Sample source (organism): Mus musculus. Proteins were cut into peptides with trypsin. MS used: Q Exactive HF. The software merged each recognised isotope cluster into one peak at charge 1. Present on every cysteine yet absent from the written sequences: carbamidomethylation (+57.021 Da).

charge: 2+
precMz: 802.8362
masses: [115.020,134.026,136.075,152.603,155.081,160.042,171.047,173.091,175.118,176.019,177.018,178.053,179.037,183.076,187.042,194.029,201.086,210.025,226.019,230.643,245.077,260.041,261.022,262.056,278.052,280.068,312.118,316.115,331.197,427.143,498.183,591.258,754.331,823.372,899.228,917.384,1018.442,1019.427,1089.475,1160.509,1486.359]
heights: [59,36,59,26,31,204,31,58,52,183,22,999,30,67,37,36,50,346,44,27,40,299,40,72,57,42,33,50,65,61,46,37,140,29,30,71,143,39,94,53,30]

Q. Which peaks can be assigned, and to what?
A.
m/z 1018.44: y7
m/z 754.33: y5
m/z 1089.48: y8
m/z 917.38: y6
m/z 183.08: b2-H2O
m/z 427.14: b4-H2O
m/z 136.08: imm. Y
m/z 173.09: a2
m/z 1160.51: y9
m/z 175.12: y1
m/z 201.09: b2
m/z 316.12: internal-AED
m/z 498.18: b5-H2O
m/z 591.26: y4
m/z 312.12: b3-H2O

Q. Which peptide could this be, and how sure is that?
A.
1. EAEDAATYYCQQR - very high

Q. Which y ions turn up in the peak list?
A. y1, y4, y5, y6, y7, y8 and y9.

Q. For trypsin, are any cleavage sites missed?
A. Zero.

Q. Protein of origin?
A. Anti-dectin-1 15E2 light chain (A0A097PUD0), residues 100 to 112 (other genes whose proteins hold it: 2).

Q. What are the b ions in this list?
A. b2.